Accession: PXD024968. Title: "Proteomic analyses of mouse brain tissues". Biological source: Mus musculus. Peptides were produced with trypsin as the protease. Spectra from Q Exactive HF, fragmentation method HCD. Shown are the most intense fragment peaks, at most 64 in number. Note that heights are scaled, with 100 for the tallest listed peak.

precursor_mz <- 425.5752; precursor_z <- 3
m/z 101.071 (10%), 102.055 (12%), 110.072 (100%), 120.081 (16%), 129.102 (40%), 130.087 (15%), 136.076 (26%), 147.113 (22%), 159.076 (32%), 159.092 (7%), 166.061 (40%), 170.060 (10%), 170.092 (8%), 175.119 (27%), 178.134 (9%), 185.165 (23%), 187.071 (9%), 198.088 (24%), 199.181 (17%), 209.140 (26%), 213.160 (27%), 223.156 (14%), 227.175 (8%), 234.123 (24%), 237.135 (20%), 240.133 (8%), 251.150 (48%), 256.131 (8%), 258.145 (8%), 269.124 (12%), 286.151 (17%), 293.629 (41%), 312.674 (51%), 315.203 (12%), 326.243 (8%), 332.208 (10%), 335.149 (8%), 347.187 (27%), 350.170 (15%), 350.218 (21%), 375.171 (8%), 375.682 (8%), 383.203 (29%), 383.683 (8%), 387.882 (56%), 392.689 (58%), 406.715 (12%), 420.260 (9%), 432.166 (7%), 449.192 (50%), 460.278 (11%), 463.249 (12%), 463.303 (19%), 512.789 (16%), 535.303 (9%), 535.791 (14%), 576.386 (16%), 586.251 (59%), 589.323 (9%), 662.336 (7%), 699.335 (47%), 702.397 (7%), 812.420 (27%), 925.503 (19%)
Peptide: IHVLILHNC(cam)R (confidence 99%)
Precursor error: -3.1 ppm; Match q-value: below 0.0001; Protein: Titin (Ttn, A2ASS6); Position in protein: 13949-13958; Organism: Mus musculus; Observed mass: 1273.704 Da
What each peak is: 175.119 is y(1), 335.149 is y(2), 449.192 is y(3), 586.251 is y(4), 293.629 is y(4)++, 699.335 is y(5), 350.170 is y(5)++, 812.420 is y(6), 406.715 is y(6)++, 925.503 is y(7), 512.789 is y(8)++, 387.882 is y(9)+++, 251.150 is b(2), 350.218 is b(3), 463.303 is b(4), 576.386 is b(5), 432.166 is y(3)-NH3, 332.208 is b(3)-H2O, 223.156 is a(2), 185.165 is int VL-CO, 199.181 is int LI-CO, 209.140 is int HV-CO, 213.160 is int VL, 227.175 is int LI, 237.135 is int HV, 326.243 is int VLI, 110.072 is imm. H